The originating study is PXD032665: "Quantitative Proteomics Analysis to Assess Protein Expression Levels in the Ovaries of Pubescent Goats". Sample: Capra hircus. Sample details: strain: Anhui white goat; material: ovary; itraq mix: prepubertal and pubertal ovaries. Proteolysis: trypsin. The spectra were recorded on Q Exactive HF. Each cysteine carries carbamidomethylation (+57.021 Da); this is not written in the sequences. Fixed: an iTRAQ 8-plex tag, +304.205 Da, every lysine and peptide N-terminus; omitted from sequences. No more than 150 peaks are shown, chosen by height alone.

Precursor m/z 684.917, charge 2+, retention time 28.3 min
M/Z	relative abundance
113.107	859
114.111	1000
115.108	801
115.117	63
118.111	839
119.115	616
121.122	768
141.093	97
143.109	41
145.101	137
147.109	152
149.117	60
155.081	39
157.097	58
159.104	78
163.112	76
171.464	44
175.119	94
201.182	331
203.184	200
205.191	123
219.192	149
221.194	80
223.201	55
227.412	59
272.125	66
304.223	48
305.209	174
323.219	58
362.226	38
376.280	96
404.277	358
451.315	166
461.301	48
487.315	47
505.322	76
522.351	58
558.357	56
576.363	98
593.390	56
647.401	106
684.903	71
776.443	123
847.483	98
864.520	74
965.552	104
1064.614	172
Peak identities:
113.107  reporter ion
114.111  reporter ion
115.108  reporter ion
115.117  reporter ion
118.111  reporter ion
119.115  reporter ion
121.122  reporter ion
272.125  int AAE
305.209  cleaved tag
376.280  a1
404.277  b1
451.315  y1
487.315  b2-H2O
505.322  b2
522.351  y2
558.357  b3-H2O
576.363  b3
593.390  y3
647.401  b4
776.443  b5
847.483  b6
965.552  y7
Ranking:
1) VTAAEAAK (confident, 99%)
PTMs: only the fixed ones | Molecular formula: C46[13C]14H105N15[15N]2O18 | Calculated monoisotopic mass: 1367.8234 Da | Share of listed intensity explained: 74% | Bonds covered: 7 of 7 | Residues whose order the peaks leave open: none